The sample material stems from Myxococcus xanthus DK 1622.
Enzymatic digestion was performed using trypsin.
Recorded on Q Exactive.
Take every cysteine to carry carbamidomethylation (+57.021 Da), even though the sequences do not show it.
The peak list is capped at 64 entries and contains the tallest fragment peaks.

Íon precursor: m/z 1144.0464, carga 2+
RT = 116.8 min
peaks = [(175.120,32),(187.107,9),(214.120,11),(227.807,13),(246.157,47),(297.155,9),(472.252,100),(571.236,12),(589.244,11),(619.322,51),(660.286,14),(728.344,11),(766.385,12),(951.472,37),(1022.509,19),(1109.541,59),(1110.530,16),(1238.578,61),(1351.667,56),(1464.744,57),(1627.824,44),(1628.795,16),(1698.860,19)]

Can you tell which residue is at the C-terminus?
R (arginine).

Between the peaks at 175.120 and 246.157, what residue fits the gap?
Taking the difference yields 71.037, in agreement with alanine (A), residue mass 71.037.

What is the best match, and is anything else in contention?
ASESDVAYLLESANAFFPEAR
Certainty: 0.99

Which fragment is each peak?
175.12 [y_1]; 246.16 [y_2]; 472.25 [y_4]; 619.32 [y_5]; 766.39 [y_6]; 951.47 [y_8]; 1022.51 [y_9]; 1109.54 [y_10]; 1238.58 [y_11]; 1351.67 [y_12]; 1464.74 [y_13]; 1627.82 [y_14]; 1698.86 [y_15]; 589.24 [b_6]; 660.29 [b_7]; 571.24 [b_6-H2O]